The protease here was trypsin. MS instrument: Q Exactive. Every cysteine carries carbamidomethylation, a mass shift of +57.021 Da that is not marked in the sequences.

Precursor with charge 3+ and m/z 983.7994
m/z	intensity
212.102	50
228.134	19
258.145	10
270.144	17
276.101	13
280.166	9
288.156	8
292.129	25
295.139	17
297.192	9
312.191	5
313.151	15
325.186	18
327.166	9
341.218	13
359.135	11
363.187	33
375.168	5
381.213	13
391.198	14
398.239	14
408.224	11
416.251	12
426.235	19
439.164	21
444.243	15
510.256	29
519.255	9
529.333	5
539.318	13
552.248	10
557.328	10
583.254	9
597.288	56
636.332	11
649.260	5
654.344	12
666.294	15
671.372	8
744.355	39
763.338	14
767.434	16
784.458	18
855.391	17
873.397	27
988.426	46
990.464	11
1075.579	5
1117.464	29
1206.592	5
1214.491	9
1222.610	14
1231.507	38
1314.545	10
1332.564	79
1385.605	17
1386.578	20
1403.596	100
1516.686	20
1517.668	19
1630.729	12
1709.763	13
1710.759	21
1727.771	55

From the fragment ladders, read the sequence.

Converting the precursor at m/z 983.7994 (3+) to neutral mass gives 2948.376 Da.

The y ions, taken from the C-terminus, build up from water plus a proton (19.018):
y? 363.187: +344.169 = a gap, not read here
y? 510.256: +147.069 = F
y? 597.288: +87.032 = S
y? 744.355: +147.067 = F
y? 873.397: +129.042 = E
y? 988.426: +115.029 = D
y? 1117.464: +129.038 = E
y? 1231.507: +114.043 = N
y? 1332.564: +101.057 = T
y? 1403.596: +71.032 = A
y? 1516.686: +113.090 = L/I
y? 1630.729: +114.043 = N
y? 1727.771: +97.042 = P
Last y ion to whole peptide (MH+): 1221.61 = a gap, not read here

b ladder, starting at 1.007 for a proton, read from the N-terminus:
b? 444.243: +443.236 = a gap, not read here
b? 557.328: +113.085 = L/I
b? 671.372: +114.044 = N
b? 784.458: +113.086 = L/I
b? 1075.579: +291.121 = maybe Q + Y; order not shown
b? 1222.610: +147.031 = M(+15.99)

What the steps support is [443.236]LNL[291.121]M[+15.9949]PNLATNEDEFSF[344.169]; they leave the rest open. Any L could be I.

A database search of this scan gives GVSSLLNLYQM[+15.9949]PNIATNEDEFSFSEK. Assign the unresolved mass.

443.236 = GVSSL (calculated 443.238)
291.121 = YQ (calculated 291.122)
344.169 = SEK (calculated 344.170)
Peptide mass: 2948.375 Da (calculated).

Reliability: confident
Matched peaks:
363.187,y(3)
510.256,y(4)
597.288,y(5)
744.355,y(6)
873.397,y(7)
988.426,y(8)
1117.464,y(9)
1231.507,y(10)
1332.564,y(11)
1403.596,y(12)
1516.686,y(13)
1630.729,y(14)
1727.771,y(15)
444.243,b(5)
557.328,b(6)
671.372,b(7)
784.458,b(8)
1075.579,b(10)
1222.610,b(11)
258.145,y(2)-H2O
855.391,y(7)-H2O
1214.491,y(10)-NH3
1314.545,y(11)-H2O
1386.578,y(12)-NH3
1709.763,y(15)-H2O
1710.759,y(15)-NH3
313.151,b(4)-H2O
426.235,b(5)-H2O
539.318,b(6)-H2O
654.344,b(7)-NH3
767.434,b(8)-NH3
416.251,a(5)
529.333,a(6)
212.102,internal PN
228.134,internal LN
270.144,internal SSL-H2O
276.101,internal QM[+15.9949]
288.156,internal SSL
292.129,internal YQ
325.186,internal PNI
341.218,internal LLN
391.198,internal NLY
439.164,internal YQM[+15.9949]
519.255,internal NLYQ
552.248,internal LYQM[+15.9949]